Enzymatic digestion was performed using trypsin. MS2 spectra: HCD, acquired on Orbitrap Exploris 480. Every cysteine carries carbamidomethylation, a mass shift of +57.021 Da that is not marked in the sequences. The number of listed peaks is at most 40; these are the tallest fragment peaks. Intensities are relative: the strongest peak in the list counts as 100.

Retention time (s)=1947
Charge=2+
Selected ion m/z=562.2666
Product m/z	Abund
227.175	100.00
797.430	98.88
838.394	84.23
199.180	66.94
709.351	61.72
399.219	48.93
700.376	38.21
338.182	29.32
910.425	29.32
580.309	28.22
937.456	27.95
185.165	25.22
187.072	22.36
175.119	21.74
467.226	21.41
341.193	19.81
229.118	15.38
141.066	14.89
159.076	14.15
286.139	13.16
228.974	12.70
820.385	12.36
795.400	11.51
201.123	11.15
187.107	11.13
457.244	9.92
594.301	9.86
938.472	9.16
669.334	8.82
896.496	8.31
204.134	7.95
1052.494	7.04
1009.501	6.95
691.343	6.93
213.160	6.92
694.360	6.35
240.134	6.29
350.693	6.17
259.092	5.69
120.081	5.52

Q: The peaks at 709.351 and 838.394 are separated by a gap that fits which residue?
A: Here the gap is 129.043, a match for glutamate (E) with its residue mass of 129.043.

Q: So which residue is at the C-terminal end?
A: Arginine, R.

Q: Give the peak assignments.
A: 175.12: y(1); 338.18: y(2); 467.23: y(3); 580.31: y(4); 709.35: y(5); 838.39: y(6); 937.46: y(7); 1052.49: y(8); 187.07: b(2); 286.14: b(3); 691.34: y(5)-H2O; 820.39: y(6)-H2O; 159.08: a(2)

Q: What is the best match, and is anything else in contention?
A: ADVEEIEYR
Estimated confidence: 99%
Alternatives: none close
Likely also present: ILVPPYVHGK, 2+, precursor 561.84. Ions: 204.13: y(2); 227.18: b(2); 341.19: y(3); 700.38: y(6); 797.43: y(7); 896.50: y(8)